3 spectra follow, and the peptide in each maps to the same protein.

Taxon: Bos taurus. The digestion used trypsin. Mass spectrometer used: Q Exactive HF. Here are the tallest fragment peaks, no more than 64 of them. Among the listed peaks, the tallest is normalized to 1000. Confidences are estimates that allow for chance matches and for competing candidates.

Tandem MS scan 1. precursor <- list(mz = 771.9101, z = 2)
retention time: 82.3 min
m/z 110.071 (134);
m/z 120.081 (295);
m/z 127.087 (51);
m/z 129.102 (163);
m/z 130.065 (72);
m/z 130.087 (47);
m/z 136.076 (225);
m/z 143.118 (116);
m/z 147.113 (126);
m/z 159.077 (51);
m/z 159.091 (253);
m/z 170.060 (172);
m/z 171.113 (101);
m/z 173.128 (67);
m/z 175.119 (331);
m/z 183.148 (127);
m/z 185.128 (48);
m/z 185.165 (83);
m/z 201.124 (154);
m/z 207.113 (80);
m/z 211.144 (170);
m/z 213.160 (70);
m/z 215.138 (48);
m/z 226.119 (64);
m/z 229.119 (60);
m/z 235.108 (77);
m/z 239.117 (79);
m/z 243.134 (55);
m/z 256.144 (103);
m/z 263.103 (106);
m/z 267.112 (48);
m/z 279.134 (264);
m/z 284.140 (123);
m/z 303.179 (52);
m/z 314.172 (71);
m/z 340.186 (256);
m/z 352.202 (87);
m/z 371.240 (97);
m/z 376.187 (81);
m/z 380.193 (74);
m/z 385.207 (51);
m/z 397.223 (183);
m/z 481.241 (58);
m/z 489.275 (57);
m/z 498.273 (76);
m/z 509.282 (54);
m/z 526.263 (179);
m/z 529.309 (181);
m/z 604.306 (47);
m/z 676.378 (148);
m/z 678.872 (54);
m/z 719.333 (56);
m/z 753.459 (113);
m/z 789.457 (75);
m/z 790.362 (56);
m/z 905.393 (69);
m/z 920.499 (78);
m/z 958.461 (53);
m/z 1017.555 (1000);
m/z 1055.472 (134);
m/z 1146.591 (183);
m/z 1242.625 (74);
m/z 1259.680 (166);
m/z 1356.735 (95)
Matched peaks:
120.081,immonium F
143.118,int. VA-CO
159.077,int. AS
159.091,immonium W
171.113,int. VA
175.119,y1
183.148,int. PL-CO
211.144,int. PL
215.138,int. LE-CO
243.134,int. LE
256.144,a2
284.140,b2
340.186,int. PLE
397.223,b3
498.273,a4
509.282,y9++
526.263,b4
529.309,y5
676.378,y6
678.872,y12++
789.457,y7
920.499,y8
1017.555,y9
1146.591,y10
1259.680,y11
1356.735,y12
ID: WPLEPMLFPVASR
Confidence: near certain

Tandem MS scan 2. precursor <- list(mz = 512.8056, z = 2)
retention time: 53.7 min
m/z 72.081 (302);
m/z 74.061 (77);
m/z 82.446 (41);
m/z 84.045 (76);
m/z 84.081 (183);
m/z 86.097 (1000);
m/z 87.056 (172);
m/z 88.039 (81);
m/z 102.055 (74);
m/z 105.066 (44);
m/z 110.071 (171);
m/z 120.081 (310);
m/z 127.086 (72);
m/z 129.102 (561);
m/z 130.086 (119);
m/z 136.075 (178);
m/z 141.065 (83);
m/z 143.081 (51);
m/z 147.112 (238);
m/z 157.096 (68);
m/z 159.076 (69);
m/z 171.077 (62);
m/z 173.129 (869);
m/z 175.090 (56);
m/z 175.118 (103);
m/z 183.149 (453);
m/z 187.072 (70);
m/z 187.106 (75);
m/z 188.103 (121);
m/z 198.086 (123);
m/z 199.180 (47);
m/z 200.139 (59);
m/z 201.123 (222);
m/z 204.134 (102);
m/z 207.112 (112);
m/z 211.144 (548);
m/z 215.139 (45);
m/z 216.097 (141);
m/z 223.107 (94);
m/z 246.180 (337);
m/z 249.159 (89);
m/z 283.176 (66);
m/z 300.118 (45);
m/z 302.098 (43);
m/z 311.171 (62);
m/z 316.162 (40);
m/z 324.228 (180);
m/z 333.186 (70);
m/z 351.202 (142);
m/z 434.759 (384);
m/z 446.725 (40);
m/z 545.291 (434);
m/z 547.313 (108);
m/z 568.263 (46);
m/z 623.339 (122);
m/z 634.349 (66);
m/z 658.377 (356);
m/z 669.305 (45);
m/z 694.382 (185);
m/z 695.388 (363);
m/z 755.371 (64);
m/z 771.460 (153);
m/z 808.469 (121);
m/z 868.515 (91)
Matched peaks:
72.081,immonium V
84.081,immonium K-NH3
86.097,immonium L/I
88.039,immonium D
129.102,a2
130.086,y1-NH3
147.112,y1
157.096,b2
246.180,y2
300.118,int. PSD
324.228,int. PLL
434.759,y8++
545.291,y5
623.339,int. PLLPSD
658.377,y6
771.460,y7
868.515,y8
ID: GVPLLPSDVK
Confidence: near certain

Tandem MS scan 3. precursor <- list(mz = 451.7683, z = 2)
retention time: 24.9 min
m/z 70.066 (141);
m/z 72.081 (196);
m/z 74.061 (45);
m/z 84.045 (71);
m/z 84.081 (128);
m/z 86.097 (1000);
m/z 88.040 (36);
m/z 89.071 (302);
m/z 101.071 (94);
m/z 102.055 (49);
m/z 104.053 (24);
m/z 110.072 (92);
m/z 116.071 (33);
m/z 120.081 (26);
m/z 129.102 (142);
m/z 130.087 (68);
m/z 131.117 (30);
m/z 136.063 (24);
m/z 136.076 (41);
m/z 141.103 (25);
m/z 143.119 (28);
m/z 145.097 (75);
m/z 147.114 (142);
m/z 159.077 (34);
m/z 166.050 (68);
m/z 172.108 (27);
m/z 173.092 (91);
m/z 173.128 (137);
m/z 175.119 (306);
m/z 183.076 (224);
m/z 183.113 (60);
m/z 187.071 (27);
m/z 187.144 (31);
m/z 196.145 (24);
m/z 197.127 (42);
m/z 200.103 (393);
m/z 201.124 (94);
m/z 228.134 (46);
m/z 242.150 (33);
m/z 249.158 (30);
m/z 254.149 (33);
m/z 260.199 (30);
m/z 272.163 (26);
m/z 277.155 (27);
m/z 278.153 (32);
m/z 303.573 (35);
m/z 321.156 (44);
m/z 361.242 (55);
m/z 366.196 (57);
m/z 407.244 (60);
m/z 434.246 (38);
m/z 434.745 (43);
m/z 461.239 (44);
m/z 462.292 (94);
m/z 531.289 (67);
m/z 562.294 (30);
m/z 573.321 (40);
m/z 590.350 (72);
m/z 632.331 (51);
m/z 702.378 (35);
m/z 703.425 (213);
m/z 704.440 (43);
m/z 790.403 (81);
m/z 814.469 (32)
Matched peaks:
74.061,immonium T
84.045,immonium Q-NH3
84.081,immonium K-NH3
86.097,immonium L/I
101.071,immonium Q
129.102,y1-H2O
130.087,y1-NH3
147.114,y1
172.108,a2
183.076,b2-NH3
200.103,b2
242.150,int. QL
260.199,y2
361.242,y3
407.244,y7-H2O++
462.292,y4
573.321,y5-NH3
590.350,y5
703.425,y6
814.469,y7-NH3
ID: AQLQTTLK
Confidence: near certain

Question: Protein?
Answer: Putative helicase MOV-10 (MOV10, Q0V8H6).

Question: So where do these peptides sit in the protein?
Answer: AQLQTTLK (325-332), WPLEPMLFPVASR (467-479), GVPLLPSDVK (480-489).

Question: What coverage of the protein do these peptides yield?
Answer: A total of 31 of 1003 residues (3%).